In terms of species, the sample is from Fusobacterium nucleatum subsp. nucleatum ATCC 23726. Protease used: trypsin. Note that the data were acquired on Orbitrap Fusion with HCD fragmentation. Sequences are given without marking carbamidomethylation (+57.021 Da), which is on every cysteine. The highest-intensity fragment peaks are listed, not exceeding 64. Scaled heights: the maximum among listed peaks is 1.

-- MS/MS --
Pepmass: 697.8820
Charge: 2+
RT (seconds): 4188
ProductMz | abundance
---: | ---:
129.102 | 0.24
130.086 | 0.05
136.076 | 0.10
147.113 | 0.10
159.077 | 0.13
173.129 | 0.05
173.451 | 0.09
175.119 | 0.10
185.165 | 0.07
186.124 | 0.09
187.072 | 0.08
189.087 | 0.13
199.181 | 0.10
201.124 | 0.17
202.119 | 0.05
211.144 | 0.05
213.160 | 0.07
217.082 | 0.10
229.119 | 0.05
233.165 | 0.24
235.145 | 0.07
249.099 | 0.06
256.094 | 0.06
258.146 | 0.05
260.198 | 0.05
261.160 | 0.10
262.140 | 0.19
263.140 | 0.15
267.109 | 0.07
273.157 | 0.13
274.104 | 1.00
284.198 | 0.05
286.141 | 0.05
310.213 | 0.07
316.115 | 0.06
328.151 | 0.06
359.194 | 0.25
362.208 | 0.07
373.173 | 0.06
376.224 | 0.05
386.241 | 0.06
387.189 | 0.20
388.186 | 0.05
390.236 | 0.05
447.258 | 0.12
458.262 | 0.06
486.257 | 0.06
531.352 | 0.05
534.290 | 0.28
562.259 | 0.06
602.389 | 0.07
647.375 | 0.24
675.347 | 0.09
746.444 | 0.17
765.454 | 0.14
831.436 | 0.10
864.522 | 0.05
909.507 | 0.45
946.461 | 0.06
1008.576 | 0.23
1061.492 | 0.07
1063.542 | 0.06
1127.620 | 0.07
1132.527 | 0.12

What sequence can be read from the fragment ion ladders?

The neutral mass is 1393.749 Da for the 2+ precursor at m/z 697.8820.

Series: y; read from: C-terminus; start: water plus a proton (19.018):
y1 147.113: +128.095 = K
y2 262.140: +115.027 = D
y3 390.236: +128.096 = K
y4 447.258: +57.022 = G
y5 534.290: +87.032 = S
y6 647.375: +113.085 = L/I
y7 746.444: +99.069 = V
y8 909.507: +163.063 = Y
y9 1008.576: +99.069 = V
Between the last y ion and the whole peptide (MH+): 386.18 = a gap, not read here

b series, reading in from the N-terminus, initial value a proton (1.007):
b2 159.077: +158.070 = possibly A + S, or G + T
b3 274.104: +115.027 = D
b4 387.189: +113.085 = L/I
b5 486.257: +99.068 = V

The steps fix [gap 158.070]DLVYVLSGKDK, where a mass stands for residues that they leave open. Each L may be isoleucine.

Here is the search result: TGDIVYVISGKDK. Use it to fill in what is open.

TG weighs 158.069, for the gap of 158.070.
Whole peptide: calculated 1393.745 Da, measured 1393.749.

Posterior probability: 0.99
Ions assigned: 147.113 y1+ | 262.140 y2+ | 390.236 y3+ | 447.258 y4+ | 534.290 y5+ | 647.375 y6+ | 746.444 y7+ | 909.507 y8+ | 1008.576 y9+ | 159.077 b2+ | 274.104 b3+ | 387.189 b4+ | 486.257 b5+ | 129.102 y1-H2O+ | 130.086 y1-NH3+ | 256.094 b3-H2O+ | 359.194 a4+ | 458.262 a5+ | 173.129 int. IS-CO | 185.165 int. IV-CO | 186.124 int. GK | 201.124 int. IS | 213.160 int. IV | 229.119 int. DI | 235.145 int. VY-CO | 258.146 int. ISG | 263.140 int. VY | 273.157 int. SGK | 286.141 int. GDI | 362.208 int. VYV | 376.224 int. IVY | 386.241 int. ISGK | 388.186 int. SGKD | 136.076 immonium Y
Probable second peptide in the scan: SEGEEVYAGTIIK, 2+, precursor 698.35. Ions: 217.082 b2+ | 260.198 y2+ | 531.352 y5+ | 602.389 y6+ | 765.454 y7+ | 864.522 y8+